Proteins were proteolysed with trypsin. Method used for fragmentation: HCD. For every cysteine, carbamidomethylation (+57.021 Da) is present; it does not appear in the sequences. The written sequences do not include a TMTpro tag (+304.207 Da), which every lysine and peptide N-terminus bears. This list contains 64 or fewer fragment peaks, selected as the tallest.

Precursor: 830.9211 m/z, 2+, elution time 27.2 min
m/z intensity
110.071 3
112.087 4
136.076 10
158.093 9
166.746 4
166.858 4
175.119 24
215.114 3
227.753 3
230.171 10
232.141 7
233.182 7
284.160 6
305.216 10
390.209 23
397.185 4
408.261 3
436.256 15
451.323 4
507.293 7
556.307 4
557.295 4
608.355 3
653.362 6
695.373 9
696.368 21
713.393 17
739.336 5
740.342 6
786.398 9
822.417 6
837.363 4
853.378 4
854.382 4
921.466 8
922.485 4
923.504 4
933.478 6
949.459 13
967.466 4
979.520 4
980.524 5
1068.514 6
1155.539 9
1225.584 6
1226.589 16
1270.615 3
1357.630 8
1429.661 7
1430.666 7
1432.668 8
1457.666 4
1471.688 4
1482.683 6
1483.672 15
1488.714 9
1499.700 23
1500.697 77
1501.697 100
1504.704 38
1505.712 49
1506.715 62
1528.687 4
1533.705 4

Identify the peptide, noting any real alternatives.
MASTINGYEGTGR
Assignment confidence: confident

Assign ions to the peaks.
- y1, 175.119
- y2, 232.141
- y4, 390.209
- y7, 739.336
- y8, 853.378
- y12, 1225.584
- b1, 436.256
- b2, 507.293
- b4, 695.373
- b7, 979.520
- y1-NH3, 158.093
- y2-NH3, 215.114
- a1, 408.261
- imm. R-NH3, 112.087
- imm. Y, 136.076
- whole tag, 305.216
- y8 isotope, 854.382
- b7 isotope, 980.524

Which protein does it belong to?
RNA cytidine acetyltransferase (NAT10, Q9H0A0), residues 409 to 421.